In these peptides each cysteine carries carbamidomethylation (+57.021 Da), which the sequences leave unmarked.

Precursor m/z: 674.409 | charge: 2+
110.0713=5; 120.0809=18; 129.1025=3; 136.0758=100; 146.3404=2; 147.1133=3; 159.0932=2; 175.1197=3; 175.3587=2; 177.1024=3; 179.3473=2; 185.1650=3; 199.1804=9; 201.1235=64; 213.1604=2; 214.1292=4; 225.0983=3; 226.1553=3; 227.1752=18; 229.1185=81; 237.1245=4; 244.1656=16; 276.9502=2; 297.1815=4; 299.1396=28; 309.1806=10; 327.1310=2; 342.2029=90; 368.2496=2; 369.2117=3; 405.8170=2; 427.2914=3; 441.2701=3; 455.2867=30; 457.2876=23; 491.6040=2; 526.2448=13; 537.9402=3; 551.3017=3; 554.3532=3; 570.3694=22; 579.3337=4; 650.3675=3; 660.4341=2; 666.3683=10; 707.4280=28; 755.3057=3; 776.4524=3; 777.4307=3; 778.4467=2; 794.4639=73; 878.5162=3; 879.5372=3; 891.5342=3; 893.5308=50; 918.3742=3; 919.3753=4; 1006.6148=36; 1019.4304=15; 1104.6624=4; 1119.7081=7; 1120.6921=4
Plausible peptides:
#1 DIILVSHLGRPK: secure, 99%
Chemical formula: C61H106N18O16
Share of listed intensity explained: 69%
Cleavages seen: 9 of 11
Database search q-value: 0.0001
Protein match: Phosphoglycerate kinase (pgk, P56154)
Location: 63-74
Neutral mass: 1346.803 Da
Stretches of unproven order: D1-I2, G9-R10
Peak annotations: 342.2029 (b3) | 229.1185 (b2) | 794.4639 (y7) | 201.1235 (a2) | 893.5308 (y8) | 1006.6148 (y9) | 455.2867 (b4) | 707.4280 (y6) | 457.2876 (y4) | 570.3694 (y5) | 227.1752 (internal II) | 244.1656 (y2) | 199.1804 (internal II-CO) | 1119.7081 (y10) | 110.0713 (immonium H) | 1104.6624 (b10) | 214.1292 (internal GR) | 129.1025 (y1-H2O) | 554.3532 (b5) | 225.0983 (internal SH) | 427.2914 (a4) | 891.5342 (b8) | 147.1133 (y1) | 777.4307 (y7-NH3) | 185.1650 (internal LV-CO) | 226.1553 (y2-H2O) | 776.4524 (y7-H2O) | 778.4467 (b7) | 213.1604 (internal LV)

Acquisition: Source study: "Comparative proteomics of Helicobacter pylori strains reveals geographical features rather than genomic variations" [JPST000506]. Digested with trypsin.